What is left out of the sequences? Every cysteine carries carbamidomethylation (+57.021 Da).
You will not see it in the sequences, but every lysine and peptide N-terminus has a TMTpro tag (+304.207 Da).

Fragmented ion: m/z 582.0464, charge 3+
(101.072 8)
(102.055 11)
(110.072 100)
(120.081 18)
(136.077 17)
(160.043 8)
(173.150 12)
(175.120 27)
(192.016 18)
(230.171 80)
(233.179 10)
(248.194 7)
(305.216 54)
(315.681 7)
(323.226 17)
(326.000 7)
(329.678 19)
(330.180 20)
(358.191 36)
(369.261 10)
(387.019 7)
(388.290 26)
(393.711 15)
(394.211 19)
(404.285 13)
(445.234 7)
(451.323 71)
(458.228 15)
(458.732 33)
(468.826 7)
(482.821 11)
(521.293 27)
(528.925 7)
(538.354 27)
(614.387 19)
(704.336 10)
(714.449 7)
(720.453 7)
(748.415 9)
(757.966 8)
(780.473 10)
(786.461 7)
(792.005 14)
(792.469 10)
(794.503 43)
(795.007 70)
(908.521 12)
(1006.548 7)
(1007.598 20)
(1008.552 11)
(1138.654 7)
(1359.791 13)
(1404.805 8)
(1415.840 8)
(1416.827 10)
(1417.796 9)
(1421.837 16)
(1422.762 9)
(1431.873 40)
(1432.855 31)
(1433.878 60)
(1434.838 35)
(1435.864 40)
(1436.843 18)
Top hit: KVGALESK - fairly high
Modifications: only the fixed ones | Monoisotopic mass: 1743.1076 Da | Precursor error: +5.6 ppm | Intensity explained: 13% | Bond coverage: 5 of 7 | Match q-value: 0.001 | Neutral mass: 1743.117 Da | Residues whose order the peaks leave open: G3-A4, L5-E6
Explained peaks:
y1+	451.32
y2+	538.35
y4+	780.47
y6+	908.52
y7+	1007.60
b1++	369.26
b4++	482.82
E immonium	102.06

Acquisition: The origin of the sample is Mus musculus. Experimental condition: material: medial prefrontal cortex. The protease used was trypsin. MS used: Orbitrap Fusion Lumos.